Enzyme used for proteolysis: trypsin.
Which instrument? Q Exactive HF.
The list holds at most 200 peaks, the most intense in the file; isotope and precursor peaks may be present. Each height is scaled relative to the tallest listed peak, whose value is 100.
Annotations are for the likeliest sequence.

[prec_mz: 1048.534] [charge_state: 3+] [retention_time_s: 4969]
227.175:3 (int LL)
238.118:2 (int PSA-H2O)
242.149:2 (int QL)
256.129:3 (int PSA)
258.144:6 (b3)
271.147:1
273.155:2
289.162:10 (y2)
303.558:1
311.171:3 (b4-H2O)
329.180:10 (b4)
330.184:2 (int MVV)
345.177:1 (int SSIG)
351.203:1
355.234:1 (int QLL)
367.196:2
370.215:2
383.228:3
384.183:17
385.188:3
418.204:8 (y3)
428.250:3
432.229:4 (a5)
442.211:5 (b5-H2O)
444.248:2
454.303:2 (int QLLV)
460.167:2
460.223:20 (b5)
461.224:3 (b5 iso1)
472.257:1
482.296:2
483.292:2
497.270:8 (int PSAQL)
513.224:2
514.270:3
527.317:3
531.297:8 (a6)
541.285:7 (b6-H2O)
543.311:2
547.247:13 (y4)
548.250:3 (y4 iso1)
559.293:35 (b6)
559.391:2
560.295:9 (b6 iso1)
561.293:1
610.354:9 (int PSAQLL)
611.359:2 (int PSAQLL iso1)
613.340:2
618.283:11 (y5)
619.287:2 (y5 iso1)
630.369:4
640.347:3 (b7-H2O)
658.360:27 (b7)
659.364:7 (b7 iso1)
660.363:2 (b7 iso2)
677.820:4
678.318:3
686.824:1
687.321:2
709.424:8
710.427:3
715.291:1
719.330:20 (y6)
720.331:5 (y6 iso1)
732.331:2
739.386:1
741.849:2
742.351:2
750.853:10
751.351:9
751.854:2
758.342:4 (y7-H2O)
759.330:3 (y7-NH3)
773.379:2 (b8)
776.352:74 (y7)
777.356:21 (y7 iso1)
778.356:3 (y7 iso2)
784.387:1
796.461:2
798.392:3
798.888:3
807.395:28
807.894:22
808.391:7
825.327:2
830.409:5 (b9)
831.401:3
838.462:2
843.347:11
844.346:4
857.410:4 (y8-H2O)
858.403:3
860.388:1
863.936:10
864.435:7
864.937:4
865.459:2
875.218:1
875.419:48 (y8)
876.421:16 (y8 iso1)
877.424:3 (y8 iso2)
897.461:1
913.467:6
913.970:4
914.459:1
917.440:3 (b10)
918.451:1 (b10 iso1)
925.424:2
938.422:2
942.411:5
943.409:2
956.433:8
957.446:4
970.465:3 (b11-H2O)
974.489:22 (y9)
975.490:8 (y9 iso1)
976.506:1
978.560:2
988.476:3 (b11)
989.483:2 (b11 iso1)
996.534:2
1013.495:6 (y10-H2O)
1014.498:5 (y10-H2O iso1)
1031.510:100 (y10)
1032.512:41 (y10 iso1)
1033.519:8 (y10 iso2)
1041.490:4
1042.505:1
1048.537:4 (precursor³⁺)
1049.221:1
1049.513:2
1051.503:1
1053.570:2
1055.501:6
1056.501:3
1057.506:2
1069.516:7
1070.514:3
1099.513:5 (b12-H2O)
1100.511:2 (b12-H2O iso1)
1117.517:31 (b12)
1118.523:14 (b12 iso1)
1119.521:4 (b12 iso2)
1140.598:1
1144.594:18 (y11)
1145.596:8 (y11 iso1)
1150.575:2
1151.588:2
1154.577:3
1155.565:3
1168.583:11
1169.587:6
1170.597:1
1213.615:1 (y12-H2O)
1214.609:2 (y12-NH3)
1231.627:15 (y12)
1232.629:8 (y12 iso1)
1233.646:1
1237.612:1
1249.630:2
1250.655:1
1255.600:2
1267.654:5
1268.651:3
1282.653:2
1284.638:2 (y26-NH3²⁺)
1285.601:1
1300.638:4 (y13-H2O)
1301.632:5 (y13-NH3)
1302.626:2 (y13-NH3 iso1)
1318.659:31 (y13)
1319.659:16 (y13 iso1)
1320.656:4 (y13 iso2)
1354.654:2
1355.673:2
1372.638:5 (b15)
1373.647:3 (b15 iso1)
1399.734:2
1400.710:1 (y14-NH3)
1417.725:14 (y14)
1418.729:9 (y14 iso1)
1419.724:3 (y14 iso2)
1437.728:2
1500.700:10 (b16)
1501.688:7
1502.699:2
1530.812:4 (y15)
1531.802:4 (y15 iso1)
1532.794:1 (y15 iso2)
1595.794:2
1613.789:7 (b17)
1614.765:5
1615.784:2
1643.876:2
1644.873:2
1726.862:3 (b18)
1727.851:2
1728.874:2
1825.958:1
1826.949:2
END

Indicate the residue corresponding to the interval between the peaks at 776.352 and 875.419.
Peak-to-peak difference 99.067; matches valine (V), residue mass 99.068.

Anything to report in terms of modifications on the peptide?
Yes, the following: deamidation on N8.

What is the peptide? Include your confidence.
SGLAMVVN[Deamidated]GSAEPSAQLLVSSIGVVGTAEENR, probability 98%